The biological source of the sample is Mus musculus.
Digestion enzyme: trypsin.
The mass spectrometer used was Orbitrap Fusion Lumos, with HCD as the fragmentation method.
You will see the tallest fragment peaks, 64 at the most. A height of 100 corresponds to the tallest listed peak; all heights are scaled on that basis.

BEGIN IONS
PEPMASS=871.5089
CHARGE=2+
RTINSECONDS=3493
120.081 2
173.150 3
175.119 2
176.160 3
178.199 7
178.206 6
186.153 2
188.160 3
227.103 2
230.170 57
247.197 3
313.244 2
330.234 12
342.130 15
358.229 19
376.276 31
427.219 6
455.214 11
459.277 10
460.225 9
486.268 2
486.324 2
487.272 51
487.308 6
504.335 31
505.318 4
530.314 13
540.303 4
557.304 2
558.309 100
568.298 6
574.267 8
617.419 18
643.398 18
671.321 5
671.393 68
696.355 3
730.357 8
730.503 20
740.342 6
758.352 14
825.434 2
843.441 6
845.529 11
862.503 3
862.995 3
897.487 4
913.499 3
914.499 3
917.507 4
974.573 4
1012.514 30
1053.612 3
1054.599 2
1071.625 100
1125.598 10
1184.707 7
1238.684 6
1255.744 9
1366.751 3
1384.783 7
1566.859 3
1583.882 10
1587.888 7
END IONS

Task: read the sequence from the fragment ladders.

In neutral form, the 2+ precursor at m/z 871.5089 has a mass of 1741.003 Da.

y series | from C-terminus | start H2O + H+ (19.018):
y1 376.276: +357.258 = K(+229.16)
y2 504.335: +128.059 = Q
y3 617.419: +113.084 = L/I
y4 730.503: +113.084 = L/I
y5 845.529: +115.026 = D
y6 974.573: +129.044 = E
y7 1071.625: +97.052 = P
y8 1184.707: +113.082 = L/I
y9 1255.744: +71.037 = A
y10 1384.783: +129.039 = E
From the last y ion to the intact peptide (MH+): 357.23 = Q with the terminal +229.16

Starting from a proton (1.007), the b series reads from the N-terminus:
b1 358.229: +357.222 = Q with the terminal +229.16
b2 487.272: +129.043 = E
b3 558.309: +71.037 = A
b4 671.393: +113.084 = L/I
b6 897.487: +226.094 = a mass that would fit E + P
b7 1012.514: +115.027 = D
b8 1125.598: +113.084 = L/I
b9 1238.684: +113.086 = L/I
b10 1366.751: +128.067 = Q
Whole peptide (MH+, less water) minus the last b ion: 357.25 = K(+229.16)

Matched peptide: (tmt)-QEAIPEDIIQK(tmt). Calculated mass: 1741.003 Da. These steps cannot tell L from I.

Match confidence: very strong, 99%
Marked peaks: [(376.276, "y1+"), (504.335, "y2+"), (617.419, "y3+"), (730.503, "y4+"), (845.529, "y5+"), (974.573, "y6+"), (1071.625, "y7+"), (1184.707, "y8+"), (1255.744, "y9+"), (1384.783, "y10+"), (358.229, "b1+"), (487.272, "b2+"), (558.309, "b3+"), (671.393, "b4+"), (897.487, "b6+"), (1012.514, "b7+"), (1125.598, "b8+"), (1238.684, "b9+"), (1366.751, "b10+"), (486.324, "y2-H2O+"), (487.308, "y2-NH3+"), (1053.612, "y7-H2O+"), (1054.599, "y7-NH3+"), (540.303, "b3-H2O+"), (330.234, "a1+"), (459.277, "a2+"), (530.314, "a3+"), (643.398, "a4+"), (862.503, "precursor-H2O++"), (862.995, "precursor-NH3++"), (227.103, "internal PE"), (342.130, "internal PED"), (455.214, "internal IPED"), (568.298, "internal PEDII"), (696.355, "internal PEDIIQ"), (230.170, "tag ion")]